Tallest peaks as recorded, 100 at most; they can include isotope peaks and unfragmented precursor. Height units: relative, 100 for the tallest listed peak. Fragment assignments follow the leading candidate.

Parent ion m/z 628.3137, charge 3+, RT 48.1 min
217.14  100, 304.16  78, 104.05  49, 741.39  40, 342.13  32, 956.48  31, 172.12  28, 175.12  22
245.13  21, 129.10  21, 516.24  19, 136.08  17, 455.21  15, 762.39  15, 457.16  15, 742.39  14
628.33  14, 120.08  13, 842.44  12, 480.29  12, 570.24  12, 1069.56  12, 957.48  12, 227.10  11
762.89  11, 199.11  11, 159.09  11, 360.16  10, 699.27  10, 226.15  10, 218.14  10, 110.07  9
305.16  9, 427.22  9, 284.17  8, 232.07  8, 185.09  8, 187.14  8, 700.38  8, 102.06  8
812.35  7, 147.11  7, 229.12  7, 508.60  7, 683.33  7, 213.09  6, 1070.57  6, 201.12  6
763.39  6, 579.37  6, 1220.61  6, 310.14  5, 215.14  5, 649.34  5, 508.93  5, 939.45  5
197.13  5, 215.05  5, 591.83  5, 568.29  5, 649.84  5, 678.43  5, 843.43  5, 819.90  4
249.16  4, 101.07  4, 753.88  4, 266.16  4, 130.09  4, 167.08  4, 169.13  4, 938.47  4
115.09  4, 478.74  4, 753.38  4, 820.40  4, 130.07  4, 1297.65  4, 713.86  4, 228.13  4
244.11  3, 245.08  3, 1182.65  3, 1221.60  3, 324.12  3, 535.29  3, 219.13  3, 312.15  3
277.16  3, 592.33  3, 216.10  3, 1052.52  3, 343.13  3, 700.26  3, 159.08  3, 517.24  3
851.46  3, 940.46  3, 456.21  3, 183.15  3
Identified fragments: no ion series assigned
Suggested sequence: unidentified
Observed mass: 1881.919 Da

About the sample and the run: For digestion, trypsin was used. Mass spectrometer Q Exactive Plus, fragmentation HCD.